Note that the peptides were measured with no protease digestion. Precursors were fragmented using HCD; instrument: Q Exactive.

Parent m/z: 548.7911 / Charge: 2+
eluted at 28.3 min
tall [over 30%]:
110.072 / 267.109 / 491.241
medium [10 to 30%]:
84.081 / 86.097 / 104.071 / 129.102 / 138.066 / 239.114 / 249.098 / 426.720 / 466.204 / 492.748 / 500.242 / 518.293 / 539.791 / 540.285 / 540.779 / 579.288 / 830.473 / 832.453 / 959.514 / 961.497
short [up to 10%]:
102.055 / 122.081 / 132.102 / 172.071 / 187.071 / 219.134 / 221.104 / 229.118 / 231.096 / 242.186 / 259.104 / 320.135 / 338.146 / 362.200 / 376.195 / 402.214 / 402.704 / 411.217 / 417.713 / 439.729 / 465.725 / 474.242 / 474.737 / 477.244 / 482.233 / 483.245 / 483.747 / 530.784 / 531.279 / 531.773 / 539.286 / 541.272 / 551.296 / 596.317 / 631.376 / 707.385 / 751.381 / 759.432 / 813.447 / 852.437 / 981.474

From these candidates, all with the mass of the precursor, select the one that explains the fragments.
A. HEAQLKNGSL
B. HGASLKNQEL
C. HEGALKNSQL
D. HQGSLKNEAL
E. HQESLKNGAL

Result: A, HEAQLKNGSL.

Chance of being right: 99%
Fragment assignments:
132.102	y_1
219.134	y_2
518.293	y_5
631.376	y_6
759.432	y_7
830.473	y_8
959.514	y_9
267.109	b_2
338.146	b_3
466.204	b_4
579.288	b_5
707.385	b_6
411.217	b_7²⁺
439.729	b_8²⁺
483.245	b_9²⁺
813.447	y_8-NH3
249.098	b_2-H2O
320.135	b_3-H2O
402.214	b_7-H2O²⁺
402.704	b_7-NH3²⁺
474.242	b_9-H2O²⁺
239.114	a_2
551.296	a_5
172.071	int(NG)
242.186	int(LK)
259.104	int(NGS)
84.081	Imm-K-NH3
86.097	Imm-L/I
102.055	Imm-E
110.072	Imm-H
483.747	b_9²⁺ iso1